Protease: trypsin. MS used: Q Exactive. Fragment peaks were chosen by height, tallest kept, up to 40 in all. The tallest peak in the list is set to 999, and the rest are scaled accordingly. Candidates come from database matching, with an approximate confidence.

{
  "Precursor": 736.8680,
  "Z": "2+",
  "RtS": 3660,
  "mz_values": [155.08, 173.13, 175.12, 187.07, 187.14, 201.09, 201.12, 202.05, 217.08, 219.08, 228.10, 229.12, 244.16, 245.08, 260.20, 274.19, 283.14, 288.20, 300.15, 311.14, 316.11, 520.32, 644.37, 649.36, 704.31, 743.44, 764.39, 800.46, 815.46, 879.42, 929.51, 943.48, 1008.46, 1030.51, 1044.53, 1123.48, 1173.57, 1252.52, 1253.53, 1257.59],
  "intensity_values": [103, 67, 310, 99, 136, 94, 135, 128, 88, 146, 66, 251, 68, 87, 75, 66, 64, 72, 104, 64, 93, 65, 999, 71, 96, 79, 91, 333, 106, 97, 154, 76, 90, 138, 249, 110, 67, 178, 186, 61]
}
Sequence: LDAEDEGVPSTAIR (confidence 0.99)
PTMs: none; Molecular formula: C61H101N17O25; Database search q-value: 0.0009; Observed mass: 1471.721 Da
Interpreted peaks: 175.12 y_1; 288.20 y_2; 644.37 y_6; 743.44 y_7; 800.46 y_8; 929.51 y_9; 1044.53 y_10; 1173.57 y_11; 229.12 b_2; 300.15 b_3; 201.12 a_2; 187.07 int DA; 201.09 int AE; 217.08 int ED-CO; 245.08 int ED; 316.11 int DAE